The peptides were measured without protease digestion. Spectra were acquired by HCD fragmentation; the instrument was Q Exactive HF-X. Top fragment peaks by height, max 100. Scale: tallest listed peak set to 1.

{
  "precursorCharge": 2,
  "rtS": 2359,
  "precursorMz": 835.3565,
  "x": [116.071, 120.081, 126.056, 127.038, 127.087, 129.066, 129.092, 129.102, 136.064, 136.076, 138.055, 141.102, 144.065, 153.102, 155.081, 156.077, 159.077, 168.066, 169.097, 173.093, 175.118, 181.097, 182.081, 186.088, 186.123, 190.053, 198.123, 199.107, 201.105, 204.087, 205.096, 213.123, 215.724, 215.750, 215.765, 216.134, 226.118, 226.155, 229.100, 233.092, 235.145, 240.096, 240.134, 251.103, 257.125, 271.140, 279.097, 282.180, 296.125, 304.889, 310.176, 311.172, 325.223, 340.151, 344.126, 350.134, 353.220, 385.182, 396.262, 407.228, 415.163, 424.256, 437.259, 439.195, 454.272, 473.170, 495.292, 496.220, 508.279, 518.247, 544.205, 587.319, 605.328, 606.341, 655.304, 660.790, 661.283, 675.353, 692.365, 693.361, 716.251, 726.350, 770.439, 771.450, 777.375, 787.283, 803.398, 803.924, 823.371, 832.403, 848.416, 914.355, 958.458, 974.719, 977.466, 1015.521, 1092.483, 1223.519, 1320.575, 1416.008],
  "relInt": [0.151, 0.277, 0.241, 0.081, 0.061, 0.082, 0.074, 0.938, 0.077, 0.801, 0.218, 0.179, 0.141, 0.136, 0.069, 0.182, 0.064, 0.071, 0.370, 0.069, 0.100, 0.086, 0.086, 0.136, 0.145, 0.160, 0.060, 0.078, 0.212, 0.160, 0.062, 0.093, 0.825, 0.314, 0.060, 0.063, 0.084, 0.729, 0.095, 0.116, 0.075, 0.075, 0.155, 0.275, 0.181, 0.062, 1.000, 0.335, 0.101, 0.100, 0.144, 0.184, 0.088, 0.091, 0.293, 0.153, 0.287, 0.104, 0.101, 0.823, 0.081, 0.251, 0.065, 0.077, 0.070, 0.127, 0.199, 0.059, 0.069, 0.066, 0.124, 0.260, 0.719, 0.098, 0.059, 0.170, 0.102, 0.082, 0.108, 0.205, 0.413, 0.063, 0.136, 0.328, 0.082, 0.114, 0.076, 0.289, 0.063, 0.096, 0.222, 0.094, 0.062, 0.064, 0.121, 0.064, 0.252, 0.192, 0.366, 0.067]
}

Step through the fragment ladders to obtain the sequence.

Precursor m/z 835.3565 at 2+ works out to 1668.698 Da neutral mass.

The y ions, taken from the C-terminus, build up from water plus a proton (19.018):
y1 182.081: +163.063 = Y
y2 310.176: +128.095 = K
y3 407.228: +97.052 = P
y4 508.279: +101.051 = T
y5 605.328: +97.049 = P
y7 777.375: +172.047 = a gap that fits D + G (order open)
y8 848.416: +71.041 = A
y10 1092.483: +244.067 = a gap that fits D + E (order open)
y11 1223.519: +131.036 = M
y12 1320.575: +97.056 = P
The last y ion falls 349.13 short of MH+, which corresponds to a gap that fits W + Y (order open)

b fragments, read from the N-terminus, starting with one proton (1.007):
b2 279.097: +278.090 = a gap that fits D + Y, or F + M, or M + M(+15.99) (order open)
b3 350.134: +71.037 = A

Combined: [278.090]APM[244.067]A[172.047]PTPKY. These steps give only the mass of each gap.

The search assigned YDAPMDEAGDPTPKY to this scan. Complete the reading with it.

278.090 Da is YD, whose residues add up to 278.090.
244.067 Da is DE, whose residues add up to 244.070.
172.047 Da is GD, whose residues add up to 172.048.
The peptide's calculated mass is 1668.698 Da.

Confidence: near certain, 99%
Peak assignments:
immonium Y 136.08
y1 182.08
a2 251.10
b2 279.10
y2 310.18
int. PMD 344.13
b3 350.13
y3 407.23
int. DAPM 415.16
int. PTPK 424.26
int. PMDE 473.17
y4 508.28
int. PMDEA 544.21
y5-H2O 587.32
y5 605.33
y12 2+ 660.79
y7 777.38
y8 848.42
y10 1092.48
y11 1223.52
y12 1320.58